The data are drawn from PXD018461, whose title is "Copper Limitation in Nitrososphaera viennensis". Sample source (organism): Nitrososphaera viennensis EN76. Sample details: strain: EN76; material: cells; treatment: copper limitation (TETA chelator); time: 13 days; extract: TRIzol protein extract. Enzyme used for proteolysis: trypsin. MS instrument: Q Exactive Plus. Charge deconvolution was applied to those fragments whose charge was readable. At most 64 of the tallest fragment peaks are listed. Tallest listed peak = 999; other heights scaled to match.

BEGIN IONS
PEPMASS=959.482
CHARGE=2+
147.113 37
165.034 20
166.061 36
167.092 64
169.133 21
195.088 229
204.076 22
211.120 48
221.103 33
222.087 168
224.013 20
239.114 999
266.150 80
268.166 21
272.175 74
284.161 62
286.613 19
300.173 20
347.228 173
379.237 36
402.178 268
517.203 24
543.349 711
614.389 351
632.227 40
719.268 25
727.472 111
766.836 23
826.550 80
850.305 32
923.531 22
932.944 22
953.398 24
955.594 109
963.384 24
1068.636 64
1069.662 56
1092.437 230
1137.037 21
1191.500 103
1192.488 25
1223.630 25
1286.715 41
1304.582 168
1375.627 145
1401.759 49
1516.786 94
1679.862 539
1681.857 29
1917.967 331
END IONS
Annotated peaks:
147.113,y1 +K
347.228,y3 +SI
543.349,y5 +PV
614.389,y6 +A
727.472,y7 +I
826.550,y8 +V
955.594,y9 +E
1286.715,y12 +SML
1401.759,y13 +D
1516.786,y14 +D
1679.862,y15 +Y
239.114,b2 +TH
402.178,b3 +Y
517.203,b4 +D
632.227,b5 +D
719.268,b6 +S
850.305,b7 +M
963.384,b8 +L
1092.437,b9 +E
1191.500,b10 +V
1304.582,b11 +I
1375.627,b12 +A
221.103,b2-H2O
211.120,a2
1917.967,precursor
266.150,int(PVS-H2O)
268.166,int(APV)
284.161,int(PVS)
Best match: THYDDSMLEVIAPVSIK, 0.99
Modifications: none | Chemical formula: C85H136N20O28S | Theoretical neutral mass: 1916.9554 Da | Share of listed intensity explained: 83% | Cleavages seen: 13 of 16 | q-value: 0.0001 | Protein match: Riboflavin kinase (ribK, A0A060HLP7) | Position in protein: 194-210 | Species: Nitrososphaera viennensis | Observed mass: 1916.949 Da